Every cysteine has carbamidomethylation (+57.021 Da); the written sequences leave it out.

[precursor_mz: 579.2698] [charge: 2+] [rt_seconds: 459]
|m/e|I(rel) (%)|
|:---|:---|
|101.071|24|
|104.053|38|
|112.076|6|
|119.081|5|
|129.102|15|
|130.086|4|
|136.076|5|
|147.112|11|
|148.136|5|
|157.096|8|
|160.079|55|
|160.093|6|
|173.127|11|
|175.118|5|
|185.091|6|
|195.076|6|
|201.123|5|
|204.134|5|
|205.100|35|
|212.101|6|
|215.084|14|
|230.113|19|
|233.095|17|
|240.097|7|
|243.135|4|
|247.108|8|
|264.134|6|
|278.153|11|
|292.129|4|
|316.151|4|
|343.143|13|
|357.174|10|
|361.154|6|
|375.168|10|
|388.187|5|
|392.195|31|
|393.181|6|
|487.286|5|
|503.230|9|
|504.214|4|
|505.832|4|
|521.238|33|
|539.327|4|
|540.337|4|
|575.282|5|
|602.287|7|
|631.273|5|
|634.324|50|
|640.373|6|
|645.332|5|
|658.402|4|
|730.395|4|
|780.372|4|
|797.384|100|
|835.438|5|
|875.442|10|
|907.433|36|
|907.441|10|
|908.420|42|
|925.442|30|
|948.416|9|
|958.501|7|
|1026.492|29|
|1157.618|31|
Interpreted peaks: 797.384 -> y6, 634.324 -> y5, 908.420 -> y7-NH3, 104.053 -> imm. M, 907.433 -> y7-H2O, 205.100 -> a2, 521.238 -> y4, 392.195 -> y3, 925.442 -> y7, 1026.492 -> y8, 101.071 -> imm. Q, 230.113 -> int. TQ, 233.095 -> b2, 129.102 -> y1-H2O, 215.084 -> b2-H2O, 343.143 -> b3-H2O, 147.112 -> y1, 278.153 -> y2, 375.168 -> y3-NH3, 357.174 -> int. LEN, 503.230 -> y4-H2O, 212.101 -> int. TQ-H2O, 361.154 -> b3, 264.134 -> int. QY-CO, 136.076 -> imm. Y, 504.214 -> y4-NH3, 292.129 -> int. QY, 130.086 -> y1-NH3, 243.135 -> int. LE
Suggested sequence: MTQYLENMK
Est. probability: 0.99
Modified residues: none
Elemental formula: C49H80N12O16S2
Monoisotopic mass: 1156.5257 Da
Bonds covered: 8 of 8
Measured neutral mass: 1156.525 Da
Residues whose order the peaks leave open: none

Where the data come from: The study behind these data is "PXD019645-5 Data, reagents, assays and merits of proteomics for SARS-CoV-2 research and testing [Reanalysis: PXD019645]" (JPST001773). Proteolysis: trypsin. The mass spectrometer used for acquisition was Orbitrap Fusion Lumos.